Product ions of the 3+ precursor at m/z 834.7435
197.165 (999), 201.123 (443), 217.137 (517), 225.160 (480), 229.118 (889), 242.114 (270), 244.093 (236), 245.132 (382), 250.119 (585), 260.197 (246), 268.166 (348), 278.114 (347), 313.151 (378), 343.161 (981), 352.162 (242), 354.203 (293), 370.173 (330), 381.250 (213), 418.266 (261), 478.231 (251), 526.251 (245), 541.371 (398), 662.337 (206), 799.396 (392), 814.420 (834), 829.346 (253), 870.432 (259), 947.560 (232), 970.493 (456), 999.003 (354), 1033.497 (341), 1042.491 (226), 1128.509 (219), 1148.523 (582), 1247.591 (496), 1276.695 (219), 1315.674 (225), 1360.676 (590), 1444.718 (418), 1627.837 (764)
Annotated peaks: 201.12 (a2), 229.12 (b2), 242.11 (int GPS), 244.09 (int EN), 250.12 (int NY-CO), 260.20 (y2), 268.17 (int PAV), 278.11 (int NY), 313.15 (int PSGA), 343.16 (b3), 381.25 (int PAVL), 662.34 (y6), 799.40 (y7), 814.42 (y15^2), 870.43 (y8), 970.49 (y19^2), 999.00 (y20^2), 1033.50 (y9), 1148.52 (y10), 1247.59 (y11), 1360.68 (y12), 1627.84 (y15)
Proposed sequence: VENYGPSGAPAVLVDYAHTDDALK (99%)
Modifications: none | Precursor mass error: +0.5 ppm | Matched intensity: 62% | Bond coverage: 13 of 23 | From protein: UDP-N-acetylmuramoyl-L-alanyl-D-glutamate--2,6-diaminopimelate ligase (murE, Q1D0S5) | Position in protein: 339-362 | Protein's organism: Myxococcus xanthus

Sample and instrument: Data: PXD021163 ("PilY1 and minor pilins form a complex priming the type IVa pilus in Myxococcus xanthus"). Organism of origin: Myxococcus xanthus DK 1622. Experimental condition: strain: DK1622 derivative. Cleavage enzyme: trypsin. Source instrument: Q Exactive.